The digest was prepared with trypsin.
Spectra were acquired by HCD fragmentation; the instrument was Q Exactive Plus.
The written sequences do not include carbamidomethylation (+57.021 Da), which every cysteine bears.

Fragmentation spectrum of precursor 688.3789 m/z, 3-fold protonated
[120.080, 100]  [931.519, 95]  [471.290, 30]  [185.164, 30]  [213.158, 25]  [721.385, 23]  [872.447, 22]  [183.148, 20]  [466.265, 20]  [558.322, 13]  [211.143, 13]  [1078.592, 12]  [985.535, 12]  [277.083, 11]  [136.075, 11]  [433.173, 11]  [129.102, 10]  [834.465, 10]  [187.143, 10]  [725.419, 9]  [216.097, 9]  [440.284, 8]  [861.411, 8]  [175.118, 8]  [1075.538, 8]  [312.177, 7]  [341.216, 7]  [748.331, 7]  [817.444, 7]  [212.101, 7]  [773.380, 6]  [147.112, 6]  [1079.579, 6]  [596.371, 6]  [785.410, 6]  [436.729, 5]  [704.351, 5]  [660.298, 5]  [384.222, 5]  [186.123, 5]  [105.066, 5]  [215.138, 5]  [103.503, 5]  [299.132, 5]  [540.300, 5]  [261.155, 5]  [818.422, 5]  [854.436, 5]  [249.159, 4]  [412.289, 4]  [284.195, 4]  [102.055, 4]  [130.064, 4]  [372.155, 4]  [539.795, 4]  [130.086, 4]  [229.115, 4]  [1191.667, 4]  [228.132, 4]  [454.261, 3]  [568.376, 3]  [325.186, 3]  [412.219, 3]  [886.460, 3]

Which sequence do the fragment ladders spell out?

The neutral mass calculated from the precursor m/z 688.3789 and charge 3+ is 2062.115 Da.

y ions in order from the C-terminus, measured from water plus a proton (19.018):
y1 147.112: +128.094 = K
y? 471.290: +324.178 = an unassigned stretch
y? 558.322: +87.032 = S
y? 721.385: +163.063 = Y
y? 834.465: +113.080 = L/I
y? 931.519: +97.054 = P
y? 1078.592: +147.073 = F
y? 1191.667: +113.075 = L/I
MH+ exceeds the last y ion by 871.46, corresponding to an unassigned stretch

b fragments, read from the N-terminus, starting with one proton (1.007):
b2 213.158: +212.151 = a gap that could be L/I + V
b3 284.195: +71.037 = A
b4 341.216: +57.021 = G
b5 440.284: +99.068 = V
b? 596.371: +156.087 = a gap that could be R, or G + V
b? 725.419: +129.048 = E
b? 872.447: +147.028 = M(+15.99)
b? 985.535: +113.088 = L/I

Result: [212.151 Da]AGV[156.087 Da]EM(ox)LFPLYS[324.178 Da]K, incomplete where a mass is shown. L is written for L/I.

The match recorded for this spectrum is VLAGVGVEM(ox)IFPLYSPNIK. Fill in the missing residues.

212.151: VL, 212.152 by calculation
156.087: GV, 156.090 by calculation
324.178: PNI, 324.180 by calculation
Whole peptide: calculated 2062.117 Da, measured 2062.115.

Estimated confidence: firm, 99%
Assigned peaks: 102.055 -> imm(E); 120.080 -> imm(F); 129.102 -> y1-H2O; 130.086 -> y1-NH3; 136.075 -> imm(Y); 147.112 -> y1; 183.148 -> internal-PL-CO; 185.164 -> a2; 211.143 -> internal-PL; 212.101 -> internal-PN; 213.158 -> b2; 228.132 -> internal-NI; 229.115 -> internal-VE; 277.083 -> internal-EM(ox); 284.195 -> b3; 299.132 -> internal-SPN; 325.186 -> internal-PNI; 341.216 -> b4; 412.219 -> internal-SPNI; 412.289 -> a5; 433.173 -> internal-GVEM(ox); 440.284 -> b5; 454.261 -> y4-NH3; 466.265 -> y8^2; 471.290 -> y4; 539.795 -> y9^2; 540.300 -> y9^2 isotope; 558.322 -> y5; 568.376 -> a7; 596.371 -> b7; 704.351 -> y6-NH3; 721.385 -> y6; 725.419 -> b8; 817.444 -> y7-NH3; 834.465 -> y7; 854.436 -> b9-H2O; 872.447 -> b9; 931.519 -> y8; 985.535 -> b10; 1078.592 -> y9; 1191.667 -> y10